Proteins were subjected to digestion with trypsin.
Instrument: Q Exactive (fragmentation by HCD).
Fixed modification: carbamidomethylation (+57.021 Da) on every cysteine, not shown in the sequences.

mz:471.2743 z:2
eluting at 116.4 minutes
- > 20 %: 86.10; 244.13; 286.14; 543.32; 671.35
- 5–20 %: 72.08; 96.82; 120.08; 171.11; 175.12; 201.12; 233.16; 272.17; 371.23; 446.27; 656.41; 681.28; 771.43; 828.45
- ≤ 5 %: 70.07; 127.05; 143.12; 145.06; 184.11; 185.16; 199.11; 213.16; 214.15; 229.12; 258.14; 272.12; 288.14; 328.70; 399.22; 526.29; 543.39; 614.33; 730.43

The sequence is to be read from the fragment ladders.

Converting the precursor at m/z 471.2743 (2+) to neutral mass gives 940.534 Da.

y ladder from the C-terminus, baseline water + proton = 19.018:
y1 175.12: +156.10 = R
y? 446.27: +271.15 = a gap of unknown composition
y? 543.32: +97.05 = P
y? 656.41: +113.09 = L/I
y? 771.43: +115.02 = D
y? 828.45: +57.02 = G
MH+ minus the last y ion: 113.09 = L/I

Take a proton (1.007) as the start and read the b series from the N-terminus:
b2 171.11: +170.10 = a gap that may be A + V, or G + L/I (this step gives no order)
b3 286.14: +115.03 = D
b4 399.22: +113.08 = L/I

Combined: LGDLP{271.15}R. These steps give only the mass of each gap. Any L could be I.

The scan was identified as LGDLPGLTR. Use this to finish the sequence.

271.15: GLT, 271.153 by calculation
Calculated mass 940.534 Da; observed 940.534 Da.

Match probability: 99%
Fragment matches: 70.07 = P immonium | 86.10 = L/I immonium | 143.12 = a2 | 171.11 = b2 | 175.12 = y1 | 201.12 = internal-DL-CO | 229.12 = internal-DL | 258.14 = a3 | 272.17 = y5++ | 286.14 = b3 | 328.70 = y6++ | 371.23 = a4 | 399.22 = b4 | 446.27 = y4 | 526.29 = y5-NH3 | 543.32 = y5 | 656.41 = y6 | 771.43 = y7 | 828.45 = y8